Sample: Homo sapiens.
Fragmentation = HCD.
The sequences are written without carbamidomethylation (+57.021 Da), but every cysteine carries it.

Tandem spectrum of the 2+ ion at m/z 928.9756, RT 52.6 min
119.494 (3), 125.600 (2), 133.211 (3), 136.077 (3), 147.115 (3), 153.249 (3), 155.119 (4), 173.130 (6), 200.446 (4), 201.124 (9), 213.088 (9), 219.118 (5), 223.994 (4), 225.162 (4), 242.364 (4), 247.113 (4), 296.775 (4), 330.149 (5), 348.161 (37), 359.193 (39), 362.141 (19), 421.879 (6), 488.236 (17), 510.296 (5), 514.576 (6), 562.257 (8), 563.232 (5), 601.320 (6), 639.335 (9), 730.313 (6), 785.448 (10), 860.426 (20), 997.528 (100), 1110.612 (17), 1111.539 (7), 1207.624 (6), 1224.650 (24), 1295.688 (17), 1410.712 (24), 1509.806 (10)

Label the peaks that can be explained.
147.115 -> y1+ +K; 359.193 -> y3+ +PD; 488.236 -> y4+ +E; 601.320 -> y5+ +L; 785.448 -> y7+ +IA; 997.528 -> y9+ +PD; 1110.612 -> y10+ +I; 1224.650 -> y11+ +N; 1295.688 -> y12+ +A; 1410.712 -> y13+ +D; 1509.806 -> y14+ +V; 201.124 -> b2+ +SL; 348.161 -> b3+ +M[+15.9949]; 562.257 -> b5+ +VD; 860.426 -> b8+ +ANI; 1207.624 -> y11-NH3+; 639.335 -> y12-H2O++; 330.149 -> b3-H2O+; 730.313 -> b7-NH3+; 173.130 -> a2+; 213.088 -> internal-PD; 219.118 -> internal-M[+15.9949]V-CO; 247.113 -> internal-M[+15.9949]V; 362.141 -> internal-M[+15.9949]VD; 510.296 -> internal-PDIAL

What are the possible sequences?
SLM[+15.9949]VDANIPDIALEPDK, very high